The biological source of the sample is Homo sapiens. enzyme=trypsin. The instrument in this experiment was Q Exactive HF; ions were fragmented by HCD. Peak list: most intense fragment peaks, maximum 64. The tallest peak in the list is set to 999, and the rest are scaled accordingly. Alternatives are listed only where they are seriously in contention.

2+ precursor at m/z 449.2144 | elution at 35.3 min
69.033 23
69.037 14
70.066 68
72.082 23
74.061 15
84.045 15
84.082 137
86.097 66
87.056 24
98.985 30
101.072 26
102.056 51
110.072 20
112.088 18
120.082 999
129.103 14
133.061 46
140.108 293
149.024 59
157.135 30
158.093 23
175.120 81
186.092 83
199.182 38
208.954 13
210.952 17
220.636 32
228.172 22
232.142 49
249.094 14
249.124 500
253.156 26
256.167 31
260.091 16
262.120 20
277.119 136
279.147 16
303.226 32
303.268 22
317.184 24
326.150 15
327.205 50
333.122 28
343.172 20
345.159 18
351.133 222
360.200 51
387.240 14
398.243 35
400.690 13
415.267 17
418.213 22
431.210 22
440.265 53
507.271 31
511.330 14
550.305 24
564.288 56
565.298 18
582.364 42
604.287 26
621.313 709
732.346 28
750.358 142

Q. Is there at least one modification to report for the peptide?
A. Negative.

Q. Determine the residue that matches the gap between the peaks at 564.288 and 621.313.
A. Gap 57.025: glycine (G), residue mass 57.021.

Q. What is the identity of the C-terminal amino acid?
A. Arginine [R].

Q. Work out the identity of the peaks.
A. immonium F (120.082), y6 (621.313), a2 (249.124), y7 (750.358), b2 (277.119), y1 (175.120), y5 (564.288), y3 (360.200), immonium E (102.056), y2 (232.142), y4 (507.271), y7-H2O (732.346), immonium Q (101.072), y6-NH3 (604.287), y1-NH3 (158.093), y3-NH3 (343.172), int. GGF (262.120), immonium R-NH3 (112.088), immonium E-H2O (84.045)

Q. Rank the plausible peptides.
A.
#1 FEGGFQGR (prob. 0.99)

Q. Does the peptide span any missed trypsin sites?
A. There are none.

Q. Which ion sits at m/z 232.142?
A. m/z 232.142 is identified as y2, representing the last 2 residues (GR), charge 1+.

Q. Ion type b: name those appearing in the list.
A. b2.

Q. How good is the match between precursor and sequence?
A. Theoretical m/z = 449.2143, thus error = +0.2 ppm.